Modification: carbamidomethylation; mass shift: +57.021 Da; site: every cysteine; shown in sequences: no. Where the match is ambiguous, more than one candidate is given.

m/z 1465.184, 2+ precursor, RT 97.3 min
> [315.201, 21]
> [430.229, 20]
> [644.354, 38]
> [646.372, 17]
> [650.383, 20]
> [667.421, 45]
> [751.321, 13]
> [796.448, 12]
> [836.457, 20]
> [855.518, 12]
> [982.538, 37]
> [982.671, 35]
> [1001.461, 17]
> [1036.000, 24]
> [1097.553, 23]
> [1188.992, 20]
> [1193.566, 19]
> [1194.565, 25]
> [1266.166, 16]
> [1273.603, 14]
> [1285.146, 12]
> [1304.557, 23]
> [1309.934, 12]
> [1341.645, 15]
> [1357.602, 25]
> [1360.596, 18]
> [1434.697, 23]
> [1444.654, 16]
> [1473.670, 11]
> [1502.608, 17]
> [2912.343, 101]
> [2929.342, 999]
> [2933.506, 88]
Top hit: VIILNNWEMCANMFGTFEDTIDPAK (very likely, 90%)
Molecular formula: C130H197N31O40S3; Monoisotopic mass: 2928.3496 Da; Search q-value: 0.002; From protein: Plasma retinol-binding protein II (LOC113056373, A0A6P6L332); Residues: 87-111; Precursor neutral mass: 2928.353 Da; Residues whose order the peaks leave open: V1-N5, W7-E8, M9-C10, A11-F14, G15-D19, T20-I21, P23-K25
Identified fragments: 2929.342 prec, 667.421 b6, 644.354 y6, 982.538 b8, 1194.565 y11 iso1, 315.201 y3, 430.229 y4, 650.383 b6-17, 836.457 b7-17, 1188.992 y20(2+), 1193.566 y11, 1273.603 b10

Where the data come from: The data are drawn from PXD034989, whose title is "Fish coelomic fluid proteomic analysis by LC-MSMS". Proteins were digested with trypsin. The mass spectrometer was timsTOF Pro.